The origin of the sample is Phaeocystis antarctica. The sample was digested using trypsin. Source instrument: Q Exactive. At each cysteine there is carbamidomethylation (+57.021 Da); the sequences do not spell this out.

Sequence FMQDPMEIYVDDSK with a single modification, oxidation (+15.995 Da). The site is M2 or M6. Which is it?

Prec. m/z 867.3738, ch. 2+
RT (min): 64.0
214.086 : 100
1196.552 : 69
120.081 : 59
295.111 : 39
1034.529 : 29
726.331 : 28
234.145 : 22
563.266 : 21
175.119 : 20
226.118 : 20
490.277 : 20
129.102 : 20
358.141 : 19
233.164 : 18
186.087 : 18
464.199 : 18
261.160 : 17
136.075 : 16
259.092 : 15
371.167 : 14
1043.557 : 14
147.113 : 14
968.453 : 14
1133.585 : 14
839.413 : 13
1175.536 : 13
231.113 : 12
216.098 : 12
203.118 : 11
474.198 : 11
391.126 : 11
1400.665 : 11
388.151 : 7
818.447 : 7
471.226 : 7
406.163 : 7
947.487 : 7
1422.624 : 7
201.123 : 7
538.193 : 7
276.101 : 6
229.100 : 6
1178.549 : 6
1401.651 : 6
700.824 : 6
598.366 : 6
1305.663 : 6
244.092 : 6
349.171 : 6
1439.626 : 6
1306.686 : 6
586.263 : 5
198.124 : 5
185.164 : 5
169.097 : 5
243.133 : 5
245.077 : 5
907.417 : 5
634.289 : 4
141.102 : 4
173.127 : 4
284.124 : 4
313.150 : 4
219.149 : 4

Answer: M2 (FM(ox)QDPMEIYVDDSK). The ion evidence from b2 at 295.111, b4 at 538.193 and y10 at 1196.552 matches a modified M2 and not a modification on M6.

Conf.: confident
Fragment assignments: 147.11 y1 +K, 234.15 y2 +S, 349.17 y3 +D, 464.20 y4 +D, 563.27 y5 +V, 726.33 y6 +Y, 839.41 y7 +I, 968.45 y8 +E, 1196.55 y10 +PM, 1439.63 y12 +QD, 295.11 b2 +FM(ox), 538.19 b4 +QD, 129.10 y1-H2O, 1178.55 y10-H2O, 1422.62 y12-NH3, 231.11 b2-CH4SO, 474.20 b4-CH4SO, 358.14 int. PME, 391.13 int. M(ox)QD, 471.23 int. PMEI, 634.29 int. PMEIY, 120.08 imm(F), 136.08 imm(Y)